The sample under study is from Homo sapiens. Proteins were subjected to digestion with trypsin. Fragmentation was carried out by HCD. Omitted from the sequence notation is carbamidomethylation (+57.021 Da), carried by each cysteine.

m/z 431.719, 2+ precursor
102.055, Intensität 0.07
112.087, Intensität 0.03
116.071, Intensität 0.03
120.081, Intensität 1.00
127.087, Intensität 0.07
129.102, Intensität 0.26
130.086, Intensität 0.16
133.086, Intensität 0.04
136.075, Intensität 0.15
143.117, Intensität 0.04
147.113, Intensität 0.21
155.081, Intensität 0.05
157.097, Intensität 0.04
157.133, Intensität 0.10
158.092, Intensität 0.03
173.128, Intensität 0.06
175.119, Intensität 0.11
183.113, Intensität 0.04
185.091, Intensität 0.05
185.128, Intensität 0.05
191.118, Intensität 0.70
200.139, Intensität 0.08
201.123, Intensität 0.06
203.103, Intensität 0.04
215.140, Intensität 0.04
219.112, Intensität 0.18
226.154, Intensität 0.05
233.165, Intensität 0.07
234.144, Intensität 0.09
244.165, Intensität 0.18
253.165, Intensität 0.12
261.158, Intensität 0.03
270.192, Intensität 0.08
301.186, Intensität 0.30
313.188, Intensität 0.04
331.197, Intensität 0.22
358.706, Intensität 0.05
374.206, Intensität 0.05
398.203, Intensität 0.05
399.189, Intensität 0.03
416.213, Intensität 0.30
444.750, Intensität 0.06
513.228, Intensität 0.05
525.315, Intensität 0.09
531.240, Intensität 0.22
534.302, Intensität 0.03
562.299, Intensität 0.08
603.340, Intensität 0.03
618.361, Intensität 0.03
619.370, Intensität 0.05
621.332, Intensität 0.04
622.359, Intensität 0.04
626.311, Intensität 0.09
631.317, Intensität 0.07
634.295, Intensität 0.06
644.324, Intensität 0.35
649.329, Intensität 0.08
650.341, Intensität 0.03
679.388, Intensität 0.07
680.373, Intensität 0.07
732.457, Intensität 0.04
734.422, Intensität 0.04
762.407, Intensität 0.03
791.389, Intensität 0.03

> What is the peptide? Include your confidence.
AFLDN[Deamidated]GPK - 0.99

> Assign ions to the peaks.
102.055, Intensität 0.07 ?
112.087, Intensität 0.03 ?
116.071, Intensität 0.03 ?
120.081, Intensität 1.00 immonium F
127.087, Intensität 0.07 internal-GP-CO
129.102, Intensität 0.26 y1-H2O
130.086, Intensität 0.16 y1-NH3
133.086, Intensität 0.04 ?
136.075, Intensität 0.15 ?
143.117, Intensität 0.04 ?
147.113, Intensität 0.21 y1
155.081, Intensität 0.05 internal-GP
157.097, Intensität 0.04 ?
157.133, Intensität 0.10 ?
158.092, Intensität 0.03 ?
173.128, Intensität 0.06 ?
175.119, Intensität 0.11 ?
183.113, Intensität 0.04 ?
185.091, Intensität 0.05 ?
185.128, Intensität 0.05 ?
191.118, Intensität 0.70 a2
200.139, Intensität 0.08 ?
201.123, Intensität 0.06 ?
203.103, Intensität 0.04 ?
215.140, Intensität 0.04 ?
219.112, Intensität 0.18 b2
226.154, Intensität 0.05 y2-H2O
233.165, Intensität 0.07 internal-FL-CO
234.144, Intensität 0.09 ?
244.165, Intensität 0.18 y2
253.165, Intensität 0.12 ?
261.158, Intensität 0.03 internal-FL
270.192, Intensität 0.08 ?
301.186, Intensität 0.30 y3
313.188, Intensität 0.04 ?
331.197, Intensität 0.22 ?
358.706, Intensität 0.05 ?
374.206, Intensität 0.05 ?
398.203, Intensität 0.05 y4-H2O
399.189, Intensität 0.03 y4-NH3
416.213, Intensität 0.30 y4
444.750, Intensität 0.06 ?
513.228, Intensität 0.05 y5-H2O
525.315, Intensität 0.09 ?
531.240, Intensität 0.22 y5
534.302, Intensität 0.03 ?
562.299, Intensität 0.08 ?
603.340, Intensität 0.03 ?
618.361, Intensität 0.03 ?
619.370, Intensität 0.05 ?
621.332, Intensität 0.04 ?
622.359, Intensität 0.04 ?
626.311, Intensität 0.09 y6-H2O
631.317, Intensität 0.07 ?
634.295, Intensität 0.06 ?
644.324, Intensität 0.35 y6
649.329, Intensität 0.08 ?
650.341, Intensität 0.03 ?
679.388, Intensität 0.07 ?
680.373, Intensität 0.07 ?
732.457, Intensität 0.04 ?
734.422, Intensität 0.04 ?
762.407, Intensität 0.03 ?
791.389, Intensität 0.03 y7

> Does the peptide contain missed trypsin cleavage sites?
Missed sites: 0.

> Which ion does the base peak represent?
m/z 120.081, ion immonium F, the immonium ion of phenylalanine.

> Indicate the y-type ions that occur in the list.
y1, y2, y3, y4, y5, y6 and y7.

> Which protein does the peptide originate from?
Eukaryotic translation initiation factor 4 gamma 2 (EIF4G2, P78344), residues 314 to 321.